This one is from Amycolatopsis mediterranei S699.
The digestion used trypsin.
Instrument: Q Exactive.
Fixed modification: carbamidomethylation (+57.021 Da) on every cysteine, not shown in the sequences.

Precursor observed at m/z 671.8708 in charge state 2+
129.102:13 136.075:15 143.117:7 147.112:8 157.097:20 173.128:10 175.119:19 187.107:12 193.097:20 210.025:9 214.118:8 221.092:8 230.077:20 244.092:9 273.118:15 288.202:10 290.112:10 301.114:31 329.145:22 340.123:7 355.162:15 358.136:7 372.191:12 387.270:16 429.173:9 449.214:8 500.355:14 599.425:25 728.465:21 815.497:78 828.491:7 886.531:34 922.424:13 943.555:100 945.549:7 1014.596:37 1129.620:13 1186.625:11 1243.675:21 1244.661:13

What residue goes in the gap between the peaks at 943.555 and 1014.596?
The match is alanine (A): gap 71.041, residue mass 71.037.

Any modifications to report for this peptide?
No reportable modification.

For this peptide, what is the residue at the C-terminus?
Arginine, i.e. R.

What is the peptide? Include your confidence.
VGGDAGASEVIVLR, 99%

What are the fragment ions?
y(1)+ at 175.119, y(2)+ at 288.202, y(3)+ at 387.270, y(4)+ at 500.355, y(5)+ at 599.425, y(6)+ at 728.465, y(7)+ at 815.497, y(8)+ at 886.531, y(9)+ at 943.555, y(10)+ at 1014.596, y(11)+ at 1129.620, y(12)+ at 1186.625, y(13)+ at 1243.675, b(2)+ at 157.097, b(3)+ at 214.118, b(4)+ at 329.145, a(2)+ at 129.102, internal-GGD at 230.077, internal-GDA at 244.092, internal-GGDA at 301.114

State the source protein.
Oxppcycle protein (RAM_14255, A0A9R0U838), residues 87 to 100.